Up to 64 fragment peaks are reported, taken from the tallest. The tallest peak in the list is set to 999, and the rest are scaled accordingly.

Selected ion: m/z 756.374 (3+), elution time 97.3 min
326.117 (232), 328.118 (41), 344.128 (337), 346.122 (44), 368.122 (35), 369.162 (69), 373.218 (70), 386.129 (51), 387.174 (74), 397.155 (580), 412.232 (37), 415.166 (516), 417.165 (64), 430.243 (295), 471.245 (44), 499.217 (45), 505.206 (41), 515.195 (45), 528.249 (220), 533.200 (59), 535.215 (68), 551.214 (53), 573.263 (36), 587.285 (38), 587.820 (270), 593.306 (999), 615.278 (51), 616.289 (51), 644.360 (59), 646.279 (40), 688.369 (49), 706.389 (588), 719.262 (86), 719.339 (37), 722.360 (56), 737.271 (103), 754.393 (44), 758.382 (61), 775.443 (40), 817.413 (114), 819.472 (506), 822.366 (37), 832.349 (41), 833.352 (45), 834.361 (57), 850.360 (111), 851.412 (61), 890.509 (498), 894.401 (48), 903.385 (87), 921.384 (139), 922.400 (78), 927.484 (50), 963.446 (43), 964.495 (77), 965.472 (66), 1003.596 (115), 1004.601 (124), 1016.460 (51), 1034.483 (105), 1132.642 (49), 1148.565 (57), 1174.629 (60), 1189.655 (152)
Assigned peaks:
| m/z | ion |
|---|---|
| 373.218 | y3 |
| 430.243 | y4 |
| 593.306 | y5 |
| 706.389 | y6 |
| 819.472 | y7 |
| 890.509 | y8 |
| 1003.596 | y9 |
| 1132.642 | y10 |
| 1189.655 | y11 |
| 344.128 | b3 |
| 415.166 | b4 |
| 528.249 | b5 |
| 615.278 | b6 |
| 412.232 | y4-H2O |
| 688.369 | y6-H2O |
| 326.117 | b3-H2O |
| 397.155 | b4-H2O |
| 587.285 | a6 |
| 1004.601 | y9 isotope |
Possible identities:
- C(pyrocam)VTAISDGGSFGELALIYGTPR (prob. 0.70)

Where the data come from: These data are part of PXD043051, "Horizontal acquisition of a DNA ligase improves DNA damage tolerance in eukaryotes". This one is from Adineta vaga. Bdelloid rotifer Adineta vaga was exposed to X-ray radiation and its soluble proteome was compared with non-irradiated animals at several times after irradiation. The aim was to find proteins induced by ionizing radiation, such as a horizontally acquired DNA ligase. Sample conditions: material: whole animal soluble protein extract. Protein cleavage by trypsin. Instrument = timsTOF Pro.